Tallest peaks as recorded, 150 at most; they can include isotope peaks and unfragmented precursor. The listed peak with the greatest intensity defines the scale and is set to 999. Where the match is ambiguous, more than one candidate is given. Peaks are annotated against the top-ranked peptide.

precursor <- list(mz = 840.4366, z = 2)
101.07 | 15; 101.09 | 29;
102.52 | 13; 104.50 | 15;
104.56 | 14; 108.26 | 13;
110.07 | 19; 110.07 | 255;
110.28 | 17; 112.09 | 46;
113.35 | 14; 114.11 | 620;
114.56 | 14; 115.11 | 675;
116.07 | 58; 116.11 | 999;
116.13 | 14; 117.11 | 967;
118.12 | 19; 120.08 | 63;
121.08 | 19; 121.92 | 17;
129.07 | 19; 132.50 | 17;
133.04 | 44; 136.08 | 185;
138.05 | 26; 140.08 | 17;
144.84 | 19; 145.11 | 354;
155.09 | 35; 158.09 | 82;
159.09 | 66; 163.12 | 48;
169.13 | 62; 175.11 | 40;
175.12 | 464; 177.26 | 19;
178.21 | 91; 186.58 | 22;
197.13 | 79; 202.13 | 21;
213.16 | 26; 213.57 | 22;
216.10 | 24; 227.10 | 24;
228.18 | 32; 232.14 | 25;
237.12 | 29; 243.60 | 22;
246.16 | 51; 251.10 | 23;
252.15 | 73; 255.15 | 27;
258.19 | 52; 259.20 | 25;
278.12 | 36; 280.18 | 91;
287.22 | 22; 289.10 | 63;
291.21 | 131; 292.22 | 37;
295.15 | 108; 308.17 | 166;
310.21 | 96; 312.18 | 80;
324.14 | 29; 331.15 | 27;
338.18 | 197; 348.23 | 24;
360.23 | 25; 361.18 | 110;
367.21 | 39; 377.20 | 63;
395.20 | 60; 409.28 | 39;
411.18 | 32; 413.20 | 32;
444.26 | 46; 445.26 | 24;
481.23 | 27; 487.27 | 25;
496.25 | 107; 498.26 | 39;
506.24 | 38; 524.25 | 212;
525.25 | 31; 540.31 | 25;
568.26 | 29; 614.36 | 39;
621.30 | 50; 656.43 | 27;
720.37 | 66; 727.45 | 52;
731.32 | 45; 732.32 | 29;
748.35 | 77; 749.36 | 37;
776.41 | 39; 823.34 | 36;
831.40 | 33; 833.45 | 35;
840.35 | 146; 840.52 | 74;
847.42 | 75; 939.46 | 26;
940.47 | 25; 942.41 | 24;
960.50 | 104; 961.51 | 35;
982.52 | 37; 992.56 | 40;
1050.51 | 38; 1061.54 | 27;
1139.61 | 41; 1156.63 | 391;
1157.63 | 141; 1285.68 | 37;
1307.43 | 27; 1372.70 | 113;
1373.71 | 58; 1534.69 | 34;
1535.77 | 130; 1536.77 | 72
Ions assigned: y1 = 175.12, y2 = 312.18, y3 = 498.26, y5 = 748.35, y6 = 847.42, y7 = 960.50, y9 = 1156.63, y10 = 1285.68, y11 = 1372.70, b1 = 308.17, b2 = 395.20, b3 = 524.25, b4 = 621.30, b5 = 720.37, b6 = 833.45, y1-17 = 158.09, y2-17 = 295.15, y3-17 = 481.23, y4-17 = 568.26, y5-17 = 731.32, y9-17 = 1139.61, b2-18 = 377.20, b3-18 = 506.24, a1 = 280.18, a2 = 367.21, a3 = 496.25, PV-28 internal = 169.13, PV internal = 197.13, VL internal = 213.16, EP internal = 227.10, YS internal = 251.10, PVL internal = 310.21, WH internal = 324.14, PVLV internal = 409.28, SWH internal = 411.18, SEPV internal = 413.20, imm(H) = 110.07, imm(R-17) = 112.09, imm(Y) = 136.08, imm(W) = 159.09, cleaved tag = 145.11, tag reporter = 114.11, tag reporter = 115.11, tag reporter = 116.11, tag reporter = 117.11, tag reporter isotope = 118.12, b3 isotope = 525.25, y5-17 isotope = 732.32, y5 isotope = 749.36, y7 isotope = 961.51, y9 isotope = 1157.63, y11 isotope = 1373.71
Top hit: [iTRAQ4plex]-YSEPVLVYSWHR - very strong, 99%
Theoretical neutral mass: 1678.8589 Da
Precursor error: -0.2 ppm
Intensity explained: 73%
Bonds covered: 10 of 11
Protein: Cilia- and flagella-associated protein 95 (Cfap95, Q9CQC3)
Protein's organism: Mus musculus
Measured neutral mass: 1678.859 Da
Order taken from the database: Y8-S9

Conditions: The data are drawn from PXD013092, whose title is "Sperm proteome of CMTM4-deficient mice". Sample origin: Mus musculus. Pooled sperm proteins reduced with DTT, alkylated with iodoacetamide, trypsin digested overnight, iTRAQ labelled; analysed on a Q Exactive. The sample: material: sperm; itraq mix: Cmtm4 knockout and wild type. Digest: trypsin. Spectra were acquired on Q Exactive.